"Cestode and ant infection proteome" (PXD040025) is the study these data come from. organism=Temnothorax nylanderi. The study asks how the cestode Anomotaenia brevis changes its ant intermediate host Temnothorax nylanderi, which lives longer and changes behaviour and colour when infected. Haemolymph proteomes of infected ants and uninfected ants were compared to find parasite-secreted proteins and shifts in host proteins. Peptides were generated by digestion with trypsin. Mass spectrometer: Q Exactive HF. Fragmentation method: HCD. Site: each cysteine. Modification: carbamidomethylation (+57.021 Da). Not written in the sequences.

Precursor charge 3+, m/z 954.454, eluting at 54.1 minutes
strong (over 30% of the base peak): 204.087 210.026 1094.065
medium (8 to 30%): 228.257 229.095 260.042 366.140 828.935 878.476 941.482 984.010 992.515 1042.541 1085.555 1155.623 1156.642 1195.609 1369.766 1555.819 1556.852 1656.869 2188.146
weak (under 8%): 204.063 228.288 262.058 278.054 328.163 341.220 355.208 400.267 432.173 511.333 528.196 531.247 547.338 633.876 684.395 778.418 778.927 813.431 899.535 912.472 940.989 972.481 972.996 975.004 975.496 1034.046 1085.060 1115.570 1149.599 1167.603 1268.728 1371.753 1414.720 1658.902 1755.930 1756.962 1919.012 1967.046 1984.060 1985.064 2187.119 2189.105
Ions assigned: y3 +RPK 400.267 | y4 +F 547.338 | y5 +H 684.395 | y6 +E 813.431 | y7 +Q 941.482 | y8 +T 1042.541 | y9 +L 1155.623 | y10 +I 1268.728 | y11 +T 1369.766 | y13 +GE 1555.819 | y13²⁺ 778.418 | y14 +T 1656.869 | y14²⁺ 828.935 | y15 +V 1755.930 | y15²⁺ 878.476 | b2 +NN 229.095 | b3 +V 328.163 | ox HexNAc 204.087 | ox HexHexNAc 366.140 | ox Hex2HexNAc 528.196 | Y0²⁺ 992.515 | Y1²⁺ 1094.065 | Y2²⁺ 1195.609 | Y0 1984.060 | Y1 2187.119 | y13²⁺ M+1 778.927 | Y0 M+1 1985.064
Leading candidate: NNVTGETILTQEHFRPK, glycosylated (about 876 Da of glycan, composition uncertain), taking the precursor as the M+1 isotope peak (very likely, 90%)